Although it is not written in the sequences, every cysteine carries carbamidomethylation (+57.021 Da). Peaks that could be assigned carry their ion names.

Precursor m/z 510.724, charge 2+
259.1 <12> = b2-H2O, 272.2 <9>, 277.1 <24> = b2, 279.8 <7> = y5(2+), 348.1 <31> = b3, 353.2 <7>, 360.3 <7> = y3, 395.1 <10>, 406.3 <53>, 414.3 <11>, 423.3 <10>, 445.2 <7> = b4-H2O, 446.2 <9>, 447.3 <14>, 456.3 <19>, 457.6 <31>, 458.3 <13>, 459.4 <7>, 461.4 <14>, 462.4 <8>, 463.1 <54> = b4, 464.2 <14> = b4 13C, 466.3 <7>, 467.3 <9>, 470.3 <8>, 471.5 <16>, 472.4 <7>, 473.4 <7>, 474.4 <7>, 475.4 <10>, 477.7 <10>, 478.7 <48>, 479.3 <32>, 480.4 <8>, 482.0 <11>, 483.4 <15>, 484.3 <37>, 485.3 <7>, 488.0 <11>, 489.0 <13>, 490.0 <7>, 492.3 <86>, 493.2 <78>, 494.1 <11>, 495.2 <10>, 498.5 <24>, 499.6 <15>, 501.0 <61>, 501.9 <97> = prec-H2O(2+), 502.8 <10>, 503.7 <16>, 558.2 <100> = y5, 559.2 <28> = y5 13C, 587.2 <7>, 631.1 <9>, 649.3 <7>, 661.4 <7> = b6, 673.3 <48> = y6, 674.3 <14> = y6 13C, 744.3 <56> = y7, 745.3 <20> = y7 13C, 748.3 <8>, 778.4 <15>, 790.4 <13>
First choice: M(+15.99)EADPTGQR [very high, 99%]
Mods: oxidation on M1
Cleavages seen: 4 of 8
Measured neutral mass: 1019.433 Da
Stretches of unproven order: M1-E2, P5-T6, G7-R9

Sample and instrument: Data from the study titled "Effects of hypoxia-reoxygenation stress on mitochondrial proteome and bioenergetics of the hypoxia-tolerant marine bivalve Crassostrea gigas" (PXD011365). The sample was obtained from Magallana gigas. Cleaved with trypsin. The fragment scans are low resolution (about ±0.5 m/z).